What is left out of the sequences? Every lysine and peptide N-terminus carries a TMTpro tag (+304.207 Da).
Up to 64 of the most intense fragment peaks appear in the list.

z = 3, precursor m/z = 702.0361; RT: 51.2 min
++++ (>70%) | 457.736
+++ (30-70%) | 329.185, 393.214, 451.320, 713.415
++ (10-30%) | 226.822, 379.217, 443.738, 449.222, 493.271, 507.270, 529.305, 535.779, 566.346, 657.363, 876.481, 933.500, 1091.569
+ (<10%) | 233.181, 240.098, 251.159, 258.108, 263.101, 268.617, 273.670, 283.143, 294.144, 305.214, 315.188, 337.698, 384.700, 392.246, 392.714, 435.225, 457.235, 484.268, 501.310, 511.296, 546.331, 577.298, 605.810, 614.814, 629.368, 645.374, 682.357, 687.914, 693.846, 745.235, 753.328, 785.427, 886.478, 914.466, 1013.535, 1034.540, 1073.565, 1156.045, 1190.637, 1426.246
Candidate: SHQQEVGTGYFDK
Certainty: 99%
Modifications: only the fixed ones; Molecular formula: C81[13C]14H144N20[15N]4O29; Calculated mass: 2103.0882 Da; Bond coverage: 12 of 12; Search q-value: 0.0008; Neutral mass: 2103.086 Da; Peptide ends: one end was not made by the enzyme; Order not shown by the fragments: none
Annotation:
m/z 240.098: QE-H2O internal
m/z 258.108: QE internal
m/z 263.101: FD internal
m/z 305.214: cleaved tag
m/z 329.185: b3 2+
m/z 384.700: b4-NH3 2+
m/z 392.246: b1
m/z 393.214: b4 2+
m/z 449.222: b5-NH3 2+
m/z 451.320: y1
m/z 457.736: b5 2+
m/z 501.310: a2
m/z 507.270: b6 2+
m/z 511.296: b2-H2O
m/z 529.305: b2
m/z 535.779: b7 2+
m/z 566.346: y2
m/z 577.298: b8-H2O 2+
m/z 605.810: b9-H2O 2+
m/z 614.814: b9 2+
m/z 629.368: a3
m/z 657.363: b3
m/z 713.415: y3
m/z 785.427: b4
m/z 876.481: y4
m/z 914.466: b5
m/z 933.500: y5
m/z 1013.535: b6
m/z 1034.540: y6
m/z 1073.565: y7-H2O
m/z 1091.569: y7
m/z 1190.637: y8

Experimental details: Digestion was done with trypsin. Spectrometer: Orbitrap Fusion Lumos.